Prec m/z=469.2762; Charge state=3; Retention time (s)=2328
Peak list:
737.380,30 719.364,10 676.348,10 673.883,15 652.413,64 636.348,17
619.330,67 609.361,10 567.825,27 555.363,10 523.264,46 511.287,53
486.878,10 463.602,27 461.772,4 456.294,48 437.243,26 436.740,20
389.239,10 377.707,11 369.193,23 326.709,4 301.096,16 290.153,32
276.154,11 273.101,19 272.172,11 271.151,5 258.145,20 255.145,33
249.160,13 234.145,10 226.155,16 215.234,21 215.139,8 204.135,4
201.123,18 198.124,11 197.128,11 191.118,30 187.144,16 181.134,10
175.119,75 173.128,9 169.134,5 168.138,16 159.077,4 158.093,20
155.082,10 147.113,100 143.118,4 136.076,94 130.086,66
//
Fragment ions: 175.12 y1 | 272.17 y2 | 456.29 y4 | 555.36 y5 | 652.41 y6 | 326.71 y6++ | 271.15 b2 | 377.71 b6++ | 511.29 b9++ | 567.83 b10++ | 158.09 y1-NH3 | 255.15 y2-NH3 | 737.38 b6-NH3 | 369.19 b6-NH3++ | 463.60 prec-NH3+++
Top hit: RNRNVNPVALPR, probability 99%
Molecular formula: C59H104N24O16
Calculated monoisotopic mass: 1404.8062 Da
Mass error: +0.4 ppm
Intensity explained: 35%
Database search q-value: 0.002
Protein match: Cathepsin G (CTSG, P08311)
Location: 120-131
Neutral mass: 1404.807 Da

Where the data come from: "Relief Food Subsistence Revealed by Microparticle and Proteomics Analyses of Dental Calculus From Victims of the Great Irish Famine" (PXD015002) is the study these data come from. The sample derives from Homo sapiens. Experimental condition: material: dental calculus (archaeological). Protein cleavage by trypsin. Spectra were acquired on Q Exactive.